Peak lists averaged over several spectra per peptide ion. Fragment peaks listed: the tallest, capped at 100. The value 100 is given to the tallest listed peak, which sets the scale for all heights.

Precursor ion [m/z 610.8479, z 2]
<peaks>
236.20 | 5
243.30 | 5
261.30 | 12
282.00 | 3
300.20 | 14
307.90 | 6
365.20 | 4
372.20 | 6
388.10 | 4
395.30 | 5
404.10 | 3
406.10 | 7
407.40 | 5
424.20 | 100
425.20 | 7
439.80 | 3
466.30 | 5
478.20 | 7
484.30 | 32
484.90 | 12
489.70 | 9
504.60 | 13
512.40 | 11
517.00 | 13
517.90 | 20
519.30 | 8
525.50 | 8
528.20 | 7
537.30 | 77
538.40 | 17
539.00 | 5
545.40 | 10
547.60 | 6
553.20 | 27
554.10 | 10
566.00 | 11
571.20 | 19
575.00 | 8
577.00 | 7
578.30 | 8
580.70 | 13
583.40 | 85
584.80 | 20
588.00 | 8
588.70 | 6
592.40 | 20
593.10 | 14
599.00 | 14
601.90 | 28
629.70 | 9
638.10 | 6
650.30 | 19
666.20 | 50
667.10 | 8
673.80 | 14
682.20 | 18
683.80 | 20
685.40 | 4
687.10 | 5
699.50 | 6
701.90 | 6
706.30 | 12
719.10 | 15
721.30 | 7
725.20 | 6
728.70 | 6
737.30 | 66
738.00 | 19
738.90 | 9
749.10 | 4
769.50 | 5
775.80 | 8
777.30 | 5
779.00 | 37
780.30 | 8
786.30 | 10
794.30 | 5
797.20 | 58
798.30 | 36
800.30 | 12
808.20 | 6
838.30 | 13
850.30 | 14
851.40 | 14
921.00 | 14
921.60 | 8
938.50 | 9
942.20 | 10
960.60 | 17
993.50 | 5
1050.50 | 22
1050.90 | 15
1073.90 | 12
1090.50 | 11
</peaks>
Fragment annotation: 261.30 y2 +NK, 424.20 y3 +Y, 537.30 y4 +I, 650.30 y5 +L, 737.30 y6 +S, 850.30 y7 +L, 921.60 y8 +A, 1050.50 y9 +E, 300.20 b3 +AVE, 484.30 b5 +AL, 571.20 b6 +S, 797.20 b8 +LI, 960.60 b9 +Y, 406.10 y3-H2O, 519.30 y4-H2O, 282.00 b3-H2O, 466.30 b5-H2O, 553.20 b6-H2O, 666.20 b7-H2O, 601.90 prec-H2O²⁺, 425.20 y3+i, 538.40 y4+i, 554.10 b6-H2O+i, 667.10 b7-H2O+i, 798.30 b8+i
Candidates: {"AVEALSLIYNK": 0.99}
PTMs: none | Formula: C56H93N13O17 | Intensity explained: 47% | Bonds covered: 8 of 10 | Source protein: Maltose/maltodextrin-binding periplasmic protein (malE, P0AEX9) | Position in protein: 135-145 | Organism: Escherichia coli | Order not fixed by the main ion series: A1-V2, N10-K11

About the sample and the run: Sample from Escherichia coli. Dissociation method: CID. Fragment tolerance: 0.5 m/z.